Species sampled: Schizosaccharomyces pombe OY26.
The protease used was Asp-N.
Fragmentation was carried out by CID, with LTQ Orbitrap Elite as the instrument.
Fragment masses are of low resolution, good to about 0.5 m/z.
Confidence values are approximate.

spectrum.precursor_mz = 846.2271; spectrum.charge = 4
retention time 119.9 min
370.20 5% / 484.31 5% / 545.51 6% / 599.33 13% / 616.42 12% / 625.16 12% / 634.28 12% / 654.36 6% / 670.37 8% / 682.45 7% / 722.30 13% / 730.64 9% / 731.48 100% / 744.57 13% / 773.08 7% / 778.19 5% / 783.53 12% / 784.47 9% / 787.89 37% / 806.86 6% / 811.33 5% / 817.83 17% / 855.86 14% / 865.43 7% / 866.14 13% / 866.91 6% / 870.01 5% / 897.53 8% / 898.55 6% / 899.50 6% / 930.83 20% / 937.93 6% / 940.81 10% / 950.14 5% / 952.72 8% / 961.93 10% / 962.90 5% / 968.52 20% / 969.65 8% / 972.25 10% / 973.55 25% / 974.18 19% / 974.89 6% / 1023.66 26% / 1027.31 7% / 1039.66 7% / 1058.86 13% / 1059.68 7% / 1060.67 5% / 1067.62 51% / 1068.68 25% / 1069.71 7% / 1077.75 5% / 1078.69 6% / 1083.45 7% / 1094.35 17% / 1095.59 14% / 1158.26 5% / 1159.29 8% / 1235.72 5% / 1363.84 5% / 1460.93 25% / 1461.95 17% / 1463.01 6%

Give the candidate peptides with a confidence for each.
DRIVDALNAVKAAVSEGVLPGAGTSFVKASLRLG
Est. probability: 0.99

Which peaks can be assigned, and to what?
y5 545.51, y6 +A 616.42, y7 +K 744.57, y10 +SFV 1077.75, y12 +GT 1235.72, y14 +GA 1363.84, y15 +P 1460.93, y16^2 +L 787.89, y20^2 973.55, y22^2 +AV 1058.86, y23^2 +A 1094.35, y24^2 +K 1158.26, b4 484.31, b5 +D 599.33, b6 +A 670.37, b7 +L 783.53, b8 +N 897.53, b9 +A 968.52, b10 +V 1067.62, b17^2 855.86, b19^2 +VL 961.93, b19-H2O^2 952.72, a10 1039.66, b8 13C 898.55, b9 13C 969.65, b10 13C 1068.68, y15 13C 1461.95

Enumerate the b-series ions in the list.
b4, b5, b6, b7, b8, b9, b10, b17 and b19.